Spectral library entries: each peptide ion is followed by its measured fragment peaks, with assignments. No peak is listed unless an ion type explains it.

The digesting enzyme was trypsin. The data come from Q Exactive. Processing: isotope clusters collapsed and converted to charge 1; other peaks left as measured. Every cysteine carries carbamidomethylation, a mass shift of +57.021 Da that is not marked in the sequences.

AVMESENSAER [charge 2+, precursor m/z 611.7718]
(104.053 47.2%) M immonium; (143.118 100.0%) a2
(171.112 52.3%) b2; (175.119 20.4%) y1
(302.153 6.5%) b3; (462.229 5.9%) y4
(576.274 17.1%) y5; (705.309 14.3%) y6
(775.317 5.8%) y7-NH3; (792.344 94.0%) y7
(921.390 48.6%) y8; (1052.433 43.6%) y9
Confidence: 99%

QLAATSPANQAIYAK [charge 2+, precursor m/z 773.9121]
(101.071 19.4%) a1; (129.102 46.0%) y1-H2O
(130.086 20.2%) y1-NH3; (136.075 74.2%) Y immonium
(147.112 44.0%) y1; (201.123 16.4%) y2-NH3
(214.154 100.0%) a2; (218.149 30.3%) y2
(224.138 35.1%) b2-H2O; (242.149 67.8%) b2
(283.140 18.9%) PAN internal; (295.176 20.8%) b3-H2O
(296.159 68.1%) b3-NH3; (313.186 45.4%) b3
(366.213 14.1%) b4-H2O; (381.212 34.6%) y3
(488.270 14.2%) y9^2; (765.404 21.5%) parent-NH3^2
(975.518 56.0%) y9; (1062.543 18.8%) y10
(1163.593 15.9%) y11; (1305.661 18.8%) y13
Confidence: 99%

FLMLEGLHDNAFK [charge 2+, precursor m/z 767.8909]
(104.053 12.6%) M immonium; (110.071 17.4%) H immonium
(120.081 86.3%) F immonium; (129.102 12.7%) y1-H2O
(130.086 11.8%) y1-NH3; (147.112 15.6%) y1
(215.138 4.4%) LE-CO internal; (217.136 23.5%) LM-CO internal
(233.164 83.6%) a2; (243.133 6.2%) LE internal
(245.131 14.6%) LM internal; (253.093 6.9%) HD internal
(261.159 100.0%) b2; (294.179 8.8%) y2
(365.217 4.3%) y3; (374.174 4.7%) MLE internal
(392.199 17.5%) b3; (438.175 4.6%) HDNA internal
(479.261 12.0%) y4; (506.744 4.3%) y9-H2O^2
(594.285 9.3%) y5; (731.345 19.2%) y6
(901.444 28.4%) y8; (1012.472 6.9%) y9-H2O
(1030.491 23.8%) y9; (1143.569 23.1%) y10
(1274.603 24.3%) y11
Confidence: 99%